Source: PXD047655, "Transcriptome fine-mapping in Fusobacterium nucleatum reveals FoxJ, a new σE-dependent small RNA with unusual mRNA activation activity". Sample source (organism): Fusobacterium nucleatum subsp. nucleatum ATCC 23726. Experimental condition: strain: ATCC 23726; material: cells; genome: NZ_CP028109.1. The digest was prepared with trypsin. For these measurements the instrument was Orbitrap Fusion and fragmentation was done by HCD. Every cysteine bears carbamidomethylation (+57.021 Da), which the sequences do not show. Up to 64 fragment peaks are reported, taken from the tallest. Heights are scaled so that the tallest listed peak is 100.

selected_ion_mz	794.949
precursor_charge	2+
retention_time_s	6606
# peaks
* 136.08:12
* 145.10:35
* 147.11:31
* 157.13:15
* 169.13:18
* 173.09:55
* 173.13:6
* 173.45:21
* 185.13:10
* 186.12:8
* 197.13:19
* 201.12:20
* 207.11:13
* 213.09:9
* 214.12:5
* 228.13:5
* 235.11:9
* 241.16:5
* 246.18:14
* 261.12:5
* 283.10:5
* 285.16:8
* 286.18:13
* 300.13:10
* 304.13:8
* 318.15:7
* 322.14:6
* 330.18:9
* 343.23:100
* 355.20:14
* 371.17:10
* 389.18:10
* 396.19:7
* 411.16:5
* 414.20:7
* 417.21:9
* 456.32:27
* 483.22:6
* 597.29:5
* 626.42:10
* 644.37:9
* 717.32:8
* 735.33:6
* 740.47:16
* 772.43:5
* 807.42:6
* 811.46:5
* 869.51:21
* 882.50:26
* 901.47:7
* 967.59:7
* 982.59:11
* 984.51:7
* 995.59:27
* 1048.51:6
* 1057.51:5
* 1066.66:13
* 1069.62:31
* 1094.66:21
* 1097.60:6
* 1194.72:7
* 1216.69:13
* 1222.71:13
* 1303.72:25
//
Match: TAISFSIENGLLPVK (99%)
Intensity explained: 62%
Bonds covered: 12 of 14
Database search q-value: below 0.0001
Protein: Uncharacterized protein (HMPREF0397_1124, D5RD39)
Location: 70-84
Species: Fusobacterium nucleatum
Neutral mass: 1587.883 Da
Stretches of unproven order: T1-A2, G10-L11
Peak labels: 145.10 [a2], 147.11 [y1], 157.13 [int AI-CO], 169.13 [int PV-CO], 173.09 [b2], 173.13 [int IS-CO], 185.13 [int AI], 197.13 [int PV], 201.12 [int IS], 207.11 [int SF-CO], 235.11 [int SF], 246.18 [y2], 285.16 [int NGL], 286.18 [b3], 304.13 [int SFS-H2O], 322.14 [int SFS], 343.23 [y3], 355.20 [b4-H2O], 414.20 [int IENG], 456.32 [y4], 626.42 [y6], 740.47 [y7], 869.51 [y8], 982.59 [y9], 1069.62 [y10], 1216.69 [y11], 1303.72 [y12]